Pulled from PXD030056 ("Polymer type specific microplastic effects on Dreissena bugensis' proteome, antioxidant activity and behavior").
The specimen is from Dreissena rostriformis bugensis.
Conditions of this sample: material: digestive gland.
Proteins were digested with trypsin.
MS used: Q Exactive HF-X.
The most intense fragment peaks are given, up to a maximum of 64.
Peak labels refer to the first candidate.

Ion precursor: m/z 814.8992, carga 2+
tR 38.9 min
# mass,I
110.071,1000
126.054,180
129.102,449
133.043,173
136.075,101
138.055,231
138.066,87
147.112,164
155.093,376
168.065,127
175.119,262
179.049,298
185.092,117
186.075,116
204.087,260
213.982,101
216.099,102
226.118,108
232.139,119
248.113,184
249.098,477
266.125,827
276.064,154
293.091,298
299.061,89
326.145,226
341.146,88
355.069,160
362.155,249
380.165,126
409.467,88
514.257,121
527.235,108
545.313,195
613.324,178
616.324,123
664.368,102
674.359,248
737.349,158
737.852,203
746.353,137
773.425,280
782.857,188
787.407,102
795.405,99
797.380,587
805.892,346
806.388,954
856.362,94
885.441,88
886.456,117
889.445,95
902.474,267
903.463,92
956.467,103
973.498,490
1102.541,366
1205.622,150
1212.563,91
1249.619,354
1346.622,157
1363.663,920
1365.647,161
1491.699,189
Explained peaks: 175.119 [y1 +R], 232.139 [y2 +G], 545.313 [y5 +ANK], 674.359 [y6 +E], 773.425 [y7 +V], 902.474 [y8 +E], 973.498 [y9 +A], 1102.541 [y10 +E], 1249.619 [y11 +F], 1363.663 [y12 +N], 1491.699 [y13 +Q], 746.353 [y13^2+], 266.125 [b2 +HQ], 380.165 [b3 +N], 527.235 [b4 +F], 856.362 [b7 +EAE], 885.441 [y8-NH3], 956.467 [y9-NH3], 1346.622 [y12-NH3], 737.349 [y13-H2O^2+], 737.852 [y13-NH3^2+], 248.113 [b2-H2O], 249.098 [b2-NH3], 362.155 [b3-H2O], 805.892 [precursor-H2O^2+], 806.388 [precursor-NH3^2+], 110.071 [immonium H]
Possible sequences:
  HQNFEAEVEANKGR 90%
Formula: C68H105N23O24 | Bond coverage: 11 of 13 | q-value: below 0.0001 | Observed mass: 1627.784 Da | Order not fixed by the main ion series: A10-K12